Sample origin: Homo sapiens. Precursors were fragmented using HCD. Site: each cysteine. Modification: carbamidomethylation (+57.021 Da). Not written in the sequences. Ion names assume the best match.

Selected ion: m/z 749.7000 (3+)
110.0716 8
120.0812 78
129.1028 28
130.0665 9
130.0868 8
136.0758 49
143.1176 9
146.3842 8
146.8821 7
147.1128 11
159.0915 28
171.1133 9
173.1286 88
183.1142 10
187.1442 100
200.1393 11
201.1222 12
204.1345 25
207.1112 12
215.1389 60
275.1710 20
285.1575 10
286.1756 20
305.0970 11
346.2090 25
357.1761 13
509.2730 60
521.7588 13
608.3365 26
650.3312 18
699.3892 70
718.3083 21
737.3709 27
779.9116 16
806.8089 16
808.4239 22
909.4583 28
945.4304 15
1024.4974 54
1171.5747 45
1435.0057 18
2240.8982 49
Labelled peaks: 120.0812 (imm(F)); 129.1028 (y1-H2O); 130.0868 (y1-NH3); 136.0758 (imm(Y)); 143.1176 (int GI-CO); 147.1128 (y1); 171.1133 (int GI); 187.1442 (a2); 204.1345 (y2); 215.1389 (b2); 275.1710 (y3); 285.1575 (int GIN); 286.1756 (b3); 346.2090 (y4); 509.2730 (y5); 608.3365 (y6); 718.3083 (b7-H2O); 808.4239 (y8); 909.4583 (y9); 945.4304 (b9-H2O); 1024.4974 (y10); 1171.5747 (y11)
Top hit: TLAYDN[Deamidated]GINLFDTAEVYAAGK, probability 80% / TLAYDNGIN[Deamidated]LFDTAEVYAAGK, probability 15%
Protein: Voltage-gated potassium channel subunit beta-2 (KCNAB2, Q13303); Position in protein: 74-94